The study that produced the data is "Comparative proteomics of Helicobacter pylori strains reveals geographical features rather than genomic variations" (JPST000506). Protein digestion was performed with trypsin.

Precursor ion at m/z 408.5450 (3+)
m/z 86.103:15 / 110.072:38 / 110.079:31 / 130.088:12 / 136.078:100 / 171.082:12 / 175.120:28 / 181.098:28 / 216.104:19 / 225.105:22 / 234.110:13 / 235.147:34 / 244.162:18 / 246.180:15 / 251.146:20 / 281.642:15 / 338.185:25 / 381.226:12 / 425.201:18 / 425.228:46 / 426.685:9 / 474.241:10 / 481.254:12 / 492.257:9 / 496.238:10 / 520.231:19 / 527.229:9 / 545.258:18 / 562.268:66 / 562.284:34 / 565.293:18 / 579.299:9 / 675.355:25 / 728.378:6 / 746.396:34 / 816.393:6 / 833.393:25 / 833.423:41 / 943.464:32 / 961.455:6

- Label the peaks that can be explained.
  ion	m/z
y(1) +R	175.120
y(2) +Y	338.185
y(4) +HS	562.268
y(4)++	281.642
y(5) +L	675.355
y(6) +A	746.396
y(7) +S	833.423
y(8)++ +Q	481.254
y(4)-NH3	545.258
y(6)-H2O	728.378
y(7)-NH3	816.393
y(8)-H2O	943.464
a(2)	235.147
Imm-H	110.072
Imm-Y	136.078

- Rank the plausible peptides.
  VYQSALHSYR [high, 99%]

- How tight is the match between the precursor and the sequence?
  m/z calculated: 408.5438. Resulting error: +3.0 ppm.

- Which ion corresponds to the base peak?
  m/z 136.078 is labelled Imm-Y, which refers to the immonium ion of tyrosine.

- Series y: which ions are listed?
  y1, y2, y4, y5, y6, y7 and y8.

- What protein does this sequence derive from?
  Threonine--tRNA ligase (thrS, P56071, Helicobacter pylori), residues 316 to 325.